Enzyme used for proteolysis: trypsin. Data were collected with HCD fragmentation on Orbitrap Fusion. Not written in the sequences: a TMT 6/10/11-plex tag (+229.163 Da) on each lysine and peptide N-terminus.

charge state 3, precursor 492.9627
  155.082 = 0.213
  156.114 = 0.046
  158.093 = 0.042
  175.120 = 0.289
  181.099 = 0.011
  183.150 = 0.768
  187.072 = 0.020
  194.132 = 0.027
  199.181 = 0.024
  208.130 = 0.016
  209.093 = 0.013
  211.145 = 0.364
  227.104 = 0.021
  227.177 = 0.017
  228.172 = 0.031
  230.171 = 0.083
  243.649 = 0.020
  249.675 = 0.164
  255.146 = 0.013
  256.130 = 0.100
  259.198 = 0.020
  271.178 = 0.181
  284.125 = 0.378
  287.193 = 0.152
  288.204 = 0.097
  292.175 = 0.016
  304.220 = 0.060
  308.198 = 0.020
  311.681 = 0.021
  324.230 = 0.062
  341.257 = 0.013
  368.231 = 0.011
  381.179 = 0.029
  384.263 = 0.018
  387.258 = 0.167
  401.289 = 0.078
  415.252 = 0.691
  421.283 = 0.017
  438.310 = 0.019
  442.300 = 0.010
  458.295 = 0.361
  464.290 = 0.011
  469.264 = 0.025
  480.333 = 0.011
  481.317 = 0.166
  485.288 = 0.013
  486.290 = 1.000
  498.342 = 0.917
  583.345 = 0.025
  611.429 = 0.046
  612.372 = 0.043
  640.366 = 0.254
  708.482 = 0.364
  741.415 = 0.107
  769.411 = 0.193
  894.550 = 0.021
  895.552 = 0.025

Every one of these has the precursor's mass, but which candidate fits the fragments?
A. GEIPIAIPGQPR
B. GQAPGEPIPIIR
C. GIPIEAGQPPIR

GQAPGEPIPIIR, choice B. Matched b and y ion counts: 2 for A, 14 for B and 3 for C.

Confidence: 99%
Labelled peaks: 155.08 (int PG); 158.09 (y1-NH3); 175.12 (y1); 183.15 (int PI-CO); 187.07 (int GE); 199.18 (int II-CO); 209.09 (int EP-H2O); 211.15 (int PI); 227.10 (int EP); 227.18 (int II); 230.17 (tag ion); 249.68 (y4++); 259.20 (a1); 271.18 (y2-NH3); 284.13 (int PGE); 287.19 (b1); 288.20 (y2); 308.20 (int PIP); 324.23 (int IPI); 381.18 (int PGEP); 384.26 (y3-NH3); 387.26 (a2); 401.29 (y3); 415.25 (b2); 421.28 (int PIPI); 458.30 (a3); 469.26 (b3-NH3); 480.33 (y4-H2O); 481.32 (y4-NH3); 486.29 (b3); 498.34 (y4); 583.35 (b4); 611.43 (y5); 612.37 (a5); 640.37 (b5); 708.48 (y6); 741.42 (a6); 769.41 (b6); 894.55 (y8)